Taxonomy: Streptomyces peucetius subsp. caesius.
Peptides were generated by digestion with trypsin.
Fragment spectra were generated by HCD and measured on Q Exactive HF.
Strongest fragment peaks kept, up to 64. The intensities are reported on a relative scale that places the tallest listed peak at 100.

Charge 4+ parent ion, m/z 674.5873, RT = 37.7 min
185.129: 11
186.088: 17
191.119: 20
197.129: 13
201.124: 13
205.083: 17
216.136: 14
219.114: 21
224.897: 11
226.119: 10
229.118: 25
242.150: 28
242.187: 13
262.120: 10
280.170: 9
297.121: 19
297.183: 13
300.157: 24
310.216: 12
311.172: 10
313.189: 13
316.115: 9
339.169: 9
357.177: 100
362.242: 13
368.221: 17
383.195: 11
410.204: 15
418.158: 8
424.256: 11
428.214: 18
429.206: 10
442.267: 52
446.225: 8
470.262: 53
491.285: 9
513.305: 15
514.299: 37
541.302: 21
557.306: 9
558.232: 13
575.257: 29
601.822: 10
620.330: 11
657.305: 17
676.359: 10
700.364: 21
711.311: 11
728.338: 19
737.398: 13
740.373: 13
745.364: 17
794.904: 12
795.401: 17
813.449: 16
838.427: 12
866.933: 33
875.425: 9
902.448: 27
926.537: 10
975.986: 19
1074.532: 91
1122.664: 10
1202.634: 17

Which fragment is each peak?
y(3)+ +SKK 362.24; y(4)+ +E 491.29; y(5)+ +E 620.33; y(9)+ 1074.53; y(10)+ +K 1202.63; y(10)++ 601.82; y(13)++ +SAL 737.40; y(14)++ +D 794.90; y(15)++ +S 838.43; y(16)++ +G 866.93; y(17)++ +A 902.45; y(18)++ +F 975.99; b(2)+ +FN 262.12; b(5)+ +QGQ 575.26; b(7)+ +VA 745.36; b(5)-NH3+ 558.23; b(6)-NH3+ 657.31; b(7)-NH3+ 728.34; b(8)-NH3+ 875.43; y(14)++ isotope 795.40

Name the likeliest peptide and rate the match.
FNQGQVAFAGSDSALKPEEVEESKK
Probability correct: 99%
Not ruled out: none